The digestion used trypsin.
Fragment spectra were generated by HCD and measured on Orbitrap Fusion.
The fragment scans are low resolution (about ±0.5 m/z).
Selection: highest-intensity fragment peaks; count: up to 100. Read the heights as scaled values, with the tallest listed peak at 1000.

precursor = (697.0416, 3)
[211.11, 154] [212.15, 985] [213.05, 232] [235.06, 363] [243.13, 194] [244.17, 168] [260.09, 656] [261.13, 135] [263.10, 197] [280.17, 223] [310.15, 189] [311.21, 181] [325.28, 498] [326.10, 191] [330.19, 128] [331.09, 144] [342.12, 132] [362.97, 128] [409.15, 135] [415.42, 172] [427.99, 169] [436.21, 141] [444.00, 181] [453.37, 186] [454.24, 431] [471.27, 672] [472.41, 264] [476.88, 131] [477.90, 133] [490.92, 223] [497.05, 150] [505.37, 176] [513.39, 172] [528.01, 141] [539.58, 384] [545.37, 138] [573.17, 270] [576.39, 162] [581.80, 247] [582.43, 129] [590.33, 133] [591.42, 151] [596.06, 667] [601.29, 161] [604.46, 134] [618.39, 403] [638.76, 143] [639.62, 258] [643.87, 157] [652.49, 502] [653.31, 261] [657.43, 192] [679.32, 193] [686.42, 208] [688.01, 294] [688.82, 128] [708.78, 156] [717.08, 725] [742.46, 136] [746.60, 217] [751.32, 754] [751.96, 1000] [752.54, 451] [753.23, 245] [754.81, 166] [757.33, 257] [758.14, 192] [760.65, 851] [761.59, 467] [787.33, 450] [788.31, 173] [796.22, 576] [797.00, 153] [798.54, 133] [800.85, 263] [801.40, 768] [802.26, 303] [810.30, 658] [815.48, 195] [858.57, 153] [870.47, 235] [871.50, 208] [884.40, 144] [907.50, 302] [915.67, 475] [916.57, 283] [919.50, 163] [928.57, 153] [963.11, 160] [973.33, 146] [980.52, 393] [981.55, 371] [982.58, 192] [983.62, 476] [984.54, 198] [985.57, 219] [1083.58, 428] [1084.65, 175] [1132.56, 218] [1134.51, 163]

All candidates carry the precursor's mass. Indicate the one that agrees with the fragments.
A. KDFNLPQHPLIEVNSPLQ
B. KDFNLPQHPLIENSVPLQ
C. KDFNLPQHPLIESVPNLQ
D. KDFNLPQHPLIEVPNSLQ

Answer: C (KDFNLPQHPLIESVPNLQ).

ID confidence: confident
Peak assignments: {"y2": 260.09, "y4": 471.27, "y4 13C": 472.41, "b8(2+)": 490.92, "b4": 505.37, "b9(2+)": 539.58, "b10(2+)": 596.06, "b5-17": 601.29, "b5": 618.39, "b11(2+)": 652.49, "y6": 657.43, "y12(2+)": 688.01, "b12(2+)": 717.08, "b13(2+)": 760.65, "b14(2+)": 810.30, "b15(2+)": 858.57, "b16(2+)": 915.67, "b8": 980.52}